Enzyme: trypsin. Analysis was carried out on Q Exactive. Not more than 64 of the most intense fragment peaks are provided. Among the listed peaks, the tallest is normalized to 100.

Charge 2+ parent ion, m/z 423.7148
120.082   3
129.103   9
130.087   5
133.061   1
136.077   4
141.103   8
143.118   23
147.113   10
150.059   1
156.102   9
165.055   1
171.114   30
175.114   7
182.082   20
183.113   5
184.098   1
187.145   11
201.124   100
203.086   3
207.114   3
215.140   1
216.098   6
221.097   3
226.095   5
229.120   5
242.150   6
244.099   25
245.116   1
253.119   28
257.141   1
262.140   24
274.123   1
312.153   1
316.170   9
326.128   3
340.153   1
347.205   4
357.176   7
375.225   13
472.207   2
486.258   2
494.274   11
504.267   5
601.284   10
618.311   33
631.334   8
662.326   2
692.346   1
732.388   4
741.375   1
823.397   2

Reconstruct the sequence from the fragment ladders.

For the precursor at m/z 423.7148 in charge state 2+, the neutral mass is 845.415 Da.

From a start of water plus a proton (19.018), the y ions read from the C-terminal end:
y1 147.113: +128.095 = K
y2 262.140: +115.027 = D
y3 375.225: +113.085 = L/I
y4 504.267: +129.042 = E
y5 618.311: +114.044 = N
From: last y ion; to: whole peptide (MH+); difference: 228.11 = perhaps D + L/I, or E + V, or M + P (order unknown)

From a start of one proton (1.007), the b ions read from the N-terminal end:
b2 229.120: +228.113 = perhaps D + L/I, or E + V, or M + P (order unknown)
b4 472.207: +243.087 = perhaps D + Q, or E + N, or G + W (order unknown)
Going from the last b ion to the whole peptide (MH+ minus water): 356.20 = a gap that this step does not resolve

Combined: {228.113}NELDK. These steps give only the mass of each gap. Mass does not tell L from I, so L stands for either.

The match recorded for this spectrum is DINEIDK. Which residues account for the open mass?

228.113 Da is DI, whose residues add up to 228.111.
Peptide mass: 845.413 Da (calculated).

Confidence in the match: confident
Ions assigned: y1-H2O = 129.103, y1-NH3 = 130.087, y1 = 147.113, a2 = 201.124, b2 = 229.120, y2-NH3 = 245.116, y2 = 262.140, int(INE) = 357.176, y3 = 375.225, b4 = 472.207, y4-H2O = 486.258, y4 = 504.267, y5-NH3 = 601.284, y5 = 618.311